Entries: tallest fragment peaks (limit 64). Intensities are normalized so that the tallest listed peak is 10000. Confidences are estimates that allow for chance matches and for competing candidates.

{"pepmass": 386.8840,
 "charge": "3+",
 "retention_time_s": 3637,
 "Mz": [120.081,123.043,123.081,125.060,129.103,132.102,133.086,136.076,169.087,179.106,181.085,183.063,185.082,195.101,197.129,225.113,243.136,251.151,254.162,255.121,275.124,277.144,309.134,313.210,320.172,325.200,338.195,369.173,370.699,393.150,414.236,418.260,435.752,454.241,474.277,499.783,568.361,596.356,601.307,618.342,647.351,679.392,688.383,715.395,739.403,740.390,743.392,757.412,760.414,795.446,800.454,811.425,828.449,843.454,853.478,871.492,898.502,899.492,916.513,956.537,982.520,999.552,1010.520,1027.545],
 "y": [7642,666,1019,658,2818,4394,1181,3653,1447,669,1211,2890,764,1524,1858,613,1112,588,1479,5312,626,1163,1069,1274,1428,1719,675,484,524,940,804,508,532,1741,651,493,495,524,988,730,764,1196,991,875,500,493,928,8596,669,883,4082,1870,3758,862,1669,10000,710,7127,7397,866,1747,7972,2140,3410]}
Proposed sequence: RPAEFRAAQL
Estimated confidence: 99%
Molecular formula: C51H83N17O14 | Precursor error: -0.3 ppm | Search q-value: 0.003 | Protein: Aldehyde dehydrogenase family 3 member B1 (ALDH3B1, P43353) | Position in protein: 21-30 | Species: Homo sapiens | Precursor neutral mass: 1157.630 Da | Order not shown by the fragments: R1-P2
Ion assignments: y1+ (132.102); b2+ (254.162); b3+ (325.200); b4+ (454.241); b5+ (601.307); b6+ (757.412); b7+ (828.449); b8+ (899.492); b9+ (1027.545); y2-NH3+ (243.136); y6-NH3+ (688.383); b6-H2O+ (739.403); b6-NH3+ (740.390); b6-NH3++ (370.699); b7-NH3+ (811.425); b9-NH3+ (1010.520); a7+ (800.454); a8+ (871.492); a9+ (999.552); imm. F (120.081)

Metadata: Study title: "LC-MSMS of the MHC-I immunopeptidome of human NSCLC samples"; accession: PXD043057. Derived from Homo sapiens. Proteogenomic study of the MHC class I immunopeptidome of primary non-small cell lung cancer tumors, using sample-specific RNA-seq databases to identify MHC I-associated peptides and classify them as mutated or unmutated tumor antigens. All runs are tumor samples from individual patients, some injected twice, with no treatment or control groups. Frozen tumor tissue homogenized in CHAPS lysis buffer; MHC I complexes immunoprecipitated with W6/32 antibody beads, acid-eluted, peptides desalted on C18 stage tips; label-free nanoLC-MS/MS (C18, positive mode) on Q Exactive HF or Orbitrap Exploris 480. Sample conditions: material: lung tumor tissue; clinical group: non-small cell lung carcinoma; extract: MHC class I immunoprecipitation (W6/32), eluted peptides. Data were acquired on peptides that had not been treated with a protease.